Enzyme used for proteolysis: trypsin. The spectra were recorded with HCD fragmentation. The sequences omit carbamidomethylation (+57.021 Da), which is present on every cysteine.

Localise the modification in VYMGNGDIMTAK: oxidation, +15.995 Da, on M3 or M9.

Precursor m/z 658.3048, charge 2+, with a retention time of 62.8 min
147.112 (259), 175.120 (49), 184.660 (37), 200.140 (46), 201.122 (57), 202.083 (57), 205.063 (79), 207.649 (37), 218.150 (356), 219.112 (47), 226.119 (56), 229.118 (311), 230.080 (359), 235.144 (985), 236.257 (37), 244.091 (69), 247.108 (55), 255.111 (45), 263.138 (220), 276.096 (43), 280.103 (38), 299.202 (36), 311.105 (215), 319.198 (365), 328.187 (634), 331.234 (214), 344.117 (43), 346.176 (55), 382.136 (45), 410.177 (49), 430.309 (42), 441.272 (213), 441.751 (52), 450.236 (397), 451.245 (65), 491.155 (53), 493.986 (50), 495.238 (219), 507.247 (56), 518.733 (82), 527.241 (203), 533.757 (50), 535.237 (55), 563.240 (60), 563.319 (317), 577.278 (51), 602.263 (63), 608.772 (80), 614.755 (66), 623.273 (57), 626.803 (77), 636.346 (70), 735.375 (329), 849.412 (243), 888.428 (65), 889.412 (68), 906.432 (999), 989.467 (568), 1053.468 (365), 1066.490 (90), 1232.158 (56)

y4 at 450.236, y7 at 735.375 and y9 at 906.432 will fit M3 but will not fit M9. VYM[+15.9949]GNGDIMTAK, with M3 as the site.

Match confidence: 99%
Annotation: 147.112 [y1 +K] | 218.150 [y2 +A] | 319.198 [y3 +T] | 450.236 [y4 +M] | 563.319 [y5 +I] | 735.375 [y7 +GD] | 849.412 [y8 +N] | 906.432 [y9 +G] | 1053.468 [y10 +M[+15.9949]] | 527.241 [y10++] | 608.772 [y11++ +Y] | 263.138 [b2 +VY] | 410.177 [b3 +M[+15.9949]] | 200.140 [y2-H2O] | 201.122 [y2-NH3] | 888.428 [y9-H2O] | 889.412 [y9-NH3] | 989.467 [y10-CH4SO] | 495.238 [y10-CH4SO++] | 518.733 [y10-NH3++] | 346.176 [b3-CH4SO] | 235.144 [a2] | 205.063 [internal M[+15.9949]G] | 229.118 [internal DI] | 311.105 [internal YM[+15.9949]] | 344.117 [internal GNGD]